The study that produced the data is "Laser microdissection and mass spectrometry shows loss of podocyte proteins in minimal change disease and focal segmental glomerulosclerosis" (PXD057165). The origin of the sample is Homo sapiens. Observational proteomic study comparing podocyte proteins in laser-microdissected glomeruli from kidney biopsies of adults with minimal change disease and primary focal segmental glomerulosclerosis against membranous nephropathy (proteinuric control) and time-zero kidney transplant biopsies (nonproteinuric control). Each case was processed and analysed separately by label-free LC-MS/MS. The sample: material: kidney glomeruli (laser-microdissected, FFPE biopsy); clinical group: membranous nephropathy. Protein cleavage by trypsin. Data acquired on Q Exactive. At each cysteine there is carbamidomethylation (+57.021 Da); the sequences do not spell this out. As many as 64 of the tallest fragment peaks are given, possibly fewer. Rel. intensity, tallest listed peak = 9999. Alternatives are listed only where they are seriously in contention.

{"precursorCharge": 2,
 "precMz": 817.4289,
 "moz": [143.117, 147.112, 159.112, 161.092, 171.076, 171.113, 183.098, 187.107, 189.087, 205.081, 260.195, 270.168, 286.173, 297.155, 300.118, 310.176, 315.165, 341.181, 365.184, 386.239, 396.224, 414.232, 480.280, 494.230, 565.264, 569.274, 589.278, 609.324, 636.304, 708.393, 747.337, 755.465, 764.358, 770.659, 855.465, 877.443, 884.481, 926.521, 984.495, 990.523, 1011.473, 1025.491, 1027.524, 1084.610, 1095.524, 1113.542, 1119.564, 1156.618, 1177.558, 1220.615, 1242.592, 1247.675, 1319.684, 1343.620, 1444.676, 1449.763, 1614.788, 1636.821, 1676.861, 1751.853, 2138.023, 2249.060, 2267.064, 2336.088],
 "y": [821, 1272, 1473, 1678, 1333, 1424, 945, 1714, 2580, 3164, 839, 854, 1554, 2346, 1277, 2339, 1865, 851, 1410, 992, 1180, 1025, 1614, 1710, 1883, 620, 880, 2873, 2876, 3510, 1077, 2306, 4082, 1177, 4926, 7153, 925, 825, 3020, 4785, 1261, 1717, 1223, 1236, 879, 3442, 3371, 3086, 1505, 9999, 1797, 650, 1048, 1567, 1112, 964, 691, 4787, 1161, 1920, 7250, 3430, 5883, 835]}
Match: VAGSVTELIQAAEAM[Oxidation]K (confidence 99%)
Mods: oxidation on M15 | Monoisotopic mass: 1632.8393 Da | Error: +2.4 ppm | Explained intensity: 38% | Backbone bonds with an ion: 12 of 15 | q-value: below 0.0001 | Taxon: Homo sapiens | Stretches of unproven order: V1-A2, G3-S4, A14-M15
Peak labels:
y11	1220.615
y8	877.443
y9	990.523
y7	764.358
y10	1119.564
y11-CH4SO	1156.618
y6	636.304
b4-H2O	297.155
y5	565.264
b4	315.165
y4	494.230
b2	171.113
y3	365.184
y1	147.112
b5-H2O	396.224
y7-NH3	747.337
y12	1319.684
b5	414.232
a5	386.239
a2	143.117